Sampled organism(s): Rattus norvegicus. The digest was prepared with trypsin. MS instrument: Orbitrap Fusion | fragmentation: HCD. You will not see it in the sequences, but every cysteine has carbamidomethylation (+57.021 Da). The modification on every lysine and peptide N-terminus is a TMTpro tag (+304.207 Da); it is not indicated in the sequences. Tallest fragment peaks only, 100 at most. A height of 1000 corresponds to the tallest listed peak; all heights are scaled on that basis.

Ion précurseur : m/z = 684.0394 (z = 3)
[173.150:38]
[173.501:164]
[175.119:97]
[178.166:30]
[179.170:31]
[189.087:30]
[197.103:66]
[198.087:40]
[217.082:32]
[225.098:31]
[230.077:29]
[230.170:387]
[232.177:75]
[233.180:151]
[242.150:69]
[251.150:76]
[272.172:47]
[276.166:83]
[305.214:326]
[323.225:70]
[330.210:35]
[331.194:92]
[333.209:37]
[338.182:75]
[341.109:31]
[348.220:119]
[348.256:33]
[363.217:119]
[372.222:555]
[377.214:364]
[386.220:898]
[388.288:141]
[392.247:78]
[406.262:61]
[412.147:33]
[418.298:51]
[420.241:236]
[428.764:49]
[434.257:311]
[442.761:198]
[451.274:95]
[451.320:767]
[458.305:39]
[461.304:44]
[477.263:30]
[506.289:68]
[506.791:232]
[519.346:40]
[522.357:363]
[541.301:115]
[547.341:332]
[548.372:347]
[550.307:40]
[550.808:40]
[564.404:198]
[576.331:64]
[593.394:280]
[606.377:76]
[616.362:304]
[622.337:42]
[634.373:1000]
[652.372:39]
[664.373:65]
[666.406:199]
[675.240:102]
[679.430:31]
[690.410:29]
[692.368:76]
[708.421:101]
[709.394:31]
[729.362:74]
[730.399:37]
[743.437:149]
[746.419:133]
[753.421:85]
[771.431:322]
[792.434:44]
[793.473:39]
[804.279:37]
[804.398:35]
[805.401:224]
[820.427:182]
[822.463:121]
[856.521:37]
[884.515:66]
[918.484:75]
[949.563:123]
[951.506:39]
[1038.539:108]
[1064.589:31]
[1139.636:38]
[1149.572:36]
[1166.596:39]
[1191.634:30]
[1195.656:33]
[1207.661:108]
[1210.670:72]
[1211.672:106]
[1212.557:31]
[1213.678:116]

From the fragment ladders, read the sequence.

Converting the precursor at m/z 684.0394 (3+) to neutral mass gives 2049.096 Da.

y ions read from the C-terminal end; the starting point is water plus a proton (19.018):
y1 451.320: +432.302 = K(+304.21)
y2 522.357: +71.037 = A
y3 593.394: +71.037 = A
y4 708.421: +115.027 = D
y5 822.463: +114.042 = N
y6 951.506: +129.043 = E
y7 1038.539: +87.033 = S
y8 1166.596: +128.057 = Q
Interval from the last y ion to the full peptide (MH+): 883.51 = an unresolved gap

Reading the b ions from the N-terminus, with a proton (1.007) as the start:
b1 434.257: +433.250 = E with the terminal +304.21
b2 547.341: +113.084 = L/I
b3 634.373: +87.032 = S
b4 771.431: +137.058 = H
b5 884.515: +113.084 = L/I

Sequence matched: ELSHLQSENDAAK (theoretical mass 2049.099 Da). These steps cannot tell L from I.

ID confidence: high, 99%
Fragment matches:
634.373	b3
386.220	b4^2
451.320	y1
377.214	b4-18^2
522.357	y2
547.341	b2
305.214	cleaved tag
771.431	b4
434.257	b1
616.362	b3-18
593.394	y3
506.791	b6^2
442.761	b5^2
743.437	a4
822.463	y5
541.301	b7-18^2
1038.539	y7
708.421	y4
753.421	b4-18
606.377	a3
251.150	internal HL
338.182	internal LSH
729.362	b10^2
242.150	internal LQ
884.515	b5
197.103	internal SH-28
406.262	a1
519.346	a2
550.808	b7^2+i
550.307	b7^2
951.506	y6
1166.596	y8
856.521	a5
1149.572	y8-17
217.082	internal SE
225.098	internal SH
189.087	internal SE-28
690.410	y4-18
230.077	internal ND
Probable co-eluting peptide: DGVNDIK/2 at m/z 684.90, with b2 477.263, y2 564.404, b3 576.331, y3 679.430, y4 793.473, b5 805.401, b6 918.484, y6 949.563